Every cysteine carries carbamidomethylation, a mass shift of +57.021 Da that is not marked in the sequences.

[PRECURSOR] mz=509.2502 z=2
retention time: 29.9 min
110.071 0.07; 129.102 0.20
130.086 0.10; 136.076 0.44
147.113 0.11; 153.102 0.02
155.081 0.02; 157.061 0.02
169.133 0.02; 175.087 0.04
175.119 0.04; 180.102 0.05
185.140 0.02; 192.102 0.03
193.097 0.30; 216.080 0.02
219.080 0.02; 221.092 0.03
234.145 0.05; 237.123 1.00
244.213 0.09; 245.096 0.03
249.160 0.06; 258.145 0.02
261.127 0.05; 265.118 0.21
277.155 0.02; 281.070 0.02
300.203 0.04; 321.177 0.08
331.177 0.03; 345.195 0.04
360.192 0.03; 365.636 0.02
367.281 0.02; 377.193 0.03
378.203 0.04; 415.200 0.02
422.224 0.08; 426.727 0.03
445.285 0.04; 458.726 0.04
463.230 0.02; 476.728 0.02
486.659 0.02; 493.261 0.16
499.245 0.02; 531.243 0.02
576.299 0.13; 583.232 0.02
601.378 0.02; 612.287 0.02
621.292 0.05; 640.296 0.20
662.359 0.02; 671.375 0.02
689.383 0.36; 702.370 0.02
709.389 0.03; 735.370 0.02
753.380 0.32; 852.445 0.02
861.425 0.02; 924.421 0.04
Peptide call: TYLM[Oxidation]ATSSK
ID confidence: very strong, 99%
Mods: oxidation on M4 | Formula: C43H72N10O16S | Error: +1.0 ppm | Intensity explained: 74% | Protein match: Long-chain-fatty-acid--CoA ligase, putative (EHI_185240, C4M3Z2) | Protein positions: 570-578 | Protein's organism: Entamoeba histolytica
Identified fragments:
110.071 0.07 (?); 129.102 0.20 (y1-H2O+)
130.086 0.10 (y1-NH3+); 136.076 0.44 (immonium Y)
147.113 0.11 (y1+); 153.102 0.02 (?)
155.081 0.02 (?); 157.061 0.02 (?)
169.133 0.02 (?); 175.087 0.04 (?)
175.119 0.04 (?); 180.102 0.05 (?)
185.140 0.02 (?); 192.102 0.03 (?)
193.097 0.30 (?); 216.080 0.02 (?)
219.080 0.02 (internal-M[Oxidation]A); 221.092 0.03 (?)
234.145 0.05 (y2+); 237.123 1.00 (a2+)
244.213 0.09 (?); 245.096 0.03 (?)
249.160 0.06 (internal-YL-CO); 258.145 0.02 (?)
261.127 0.05 (internal-LM[Oxidation]); 265.118 0.21 (b2+)
277.155 0.02 (internal-YL); 281.070 0.02 (?)
300.203 0.04 (?); 321.177 0.08 (y3+)
331.177 0.03 (?); 345.195 0.04 (y7-CH4SO++)
360.192 0.03 (b3-H2O+); 365.636 0.02 (?)
367.281 0.02 (?); 377.193 0.03 (y7++)
378.203 0.04 (b3+); 415.200 0.02 (?)
422.224 0.08 (y4+); 426.727 0.03 (y8-CH4SO++)
445.285 0.04 (?); 458.726 0.04 (y8++)
463.230 0.02 (?); 476.728 0.02 (?)
486.659 0.02 (?); 493.261 0.16 (y5+)
499.245 0.02 (?); 531.243 0.02 (?)
576.299 0.13 (y6-CH4SO+); 583.232 0.02 (?)
601.378 0.02 (?); 612.287 0.02 (?)
621.292 0.05 (?); 640.296 0.20 (y6+)
662.359 0.02 (?); 671.375 0.02 (?)
689.383 0.36 (y7-CH4SO+); 702.370 0.02 (?)
709.389 0.03 (?); 735.370 0.02 (y7-H2O+)
753.380 0.32 (y7+); 852.445 0.02 (y8-CH4SO+)
861.425 0.02 (?); 924.421 0.04 (?)

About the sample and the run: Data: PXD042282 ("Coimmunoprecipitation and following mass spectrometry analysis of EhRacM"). Species of origin: Entamoeba histolytica HM-1:IMSS. Digestion of the proteins employed trypsin. The experiment used Orbitrap Fusion Lumos as its mass spectrometer.